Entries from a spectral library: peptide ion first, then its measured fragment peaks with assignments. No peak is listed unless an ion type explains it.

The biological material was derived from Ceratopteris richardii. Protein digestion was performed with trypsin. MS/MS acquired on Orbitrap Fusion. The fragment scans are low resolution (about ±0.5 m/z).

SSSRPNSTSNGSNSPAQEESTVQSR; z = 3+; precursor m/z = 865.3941
390.2	18	y3+
660.2	22	y12++ or y6-NH3+
677.3	53	y6+
682.2	79	b14++
760.3	21	y14++
800.4	21	b8-NH3+
806.5	56	y7+
830.1	72	b17++
836.4	49	y24+++
845.9	100	y16++
935.5	20	y8+
939.8	21	y18++
959.3	29	b19++
1089.2	36	y21++
1103.3	67	b22++
1162.5	18	b12+
1167.3	86	y22++ or b23++
1231.5	43	y11+
1276.5	36	b13+
1318.6	19	y12+
1363.6	96	b14+
How sure: 99%